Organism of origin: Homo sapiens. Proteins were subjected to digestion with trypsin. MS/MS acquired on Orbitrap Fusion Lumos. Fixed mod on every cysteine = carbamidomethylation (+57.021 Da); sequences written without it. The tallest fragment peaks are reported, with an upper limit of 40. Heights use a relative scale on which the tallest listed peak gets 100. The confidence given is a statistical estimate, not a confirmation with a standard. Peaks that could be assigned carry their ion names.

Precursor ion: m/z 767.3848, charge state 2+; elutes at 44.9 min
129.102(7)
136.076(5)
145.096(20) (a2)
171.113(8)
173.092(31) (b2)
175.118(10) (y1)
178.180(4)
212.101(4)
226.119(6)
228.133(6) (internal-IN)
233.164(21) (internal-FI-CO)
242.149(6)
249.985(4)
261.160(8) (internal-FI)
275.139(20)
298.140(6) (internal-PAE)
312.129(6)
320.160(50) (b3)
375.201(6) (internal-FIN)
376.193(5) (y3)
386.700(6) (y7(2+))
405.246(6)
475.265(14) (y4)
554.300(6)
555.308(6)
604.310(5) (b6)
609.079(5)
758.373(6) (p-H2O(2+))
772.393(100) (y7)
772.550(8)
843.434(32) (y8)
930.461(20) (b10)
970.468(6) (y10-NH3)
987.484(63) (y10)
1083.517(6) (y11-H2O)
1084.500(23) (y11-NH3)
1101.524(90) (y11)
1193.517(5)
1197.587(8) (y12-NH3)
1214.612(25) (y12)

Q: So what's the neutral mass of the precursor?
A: 1532.755 Da. Working: subtract the proton mass 1.00728 from the m/z, then multiply by 2.

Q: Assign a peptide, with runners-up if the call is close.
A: TAFINGSAPAEVNSR 99%

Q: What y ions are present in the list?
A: y1, y3, y4, y7, y8, y10, y11 and y12.

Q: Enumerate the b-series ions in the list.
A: b2, b3, b6 and b10.

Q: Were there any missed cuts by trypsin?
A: Zero.

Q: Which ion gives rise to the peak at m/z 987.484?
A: The identity of the m/z 987.484 peak is y10: the last 10 residues (GSAPAEVNSR), charge 1+.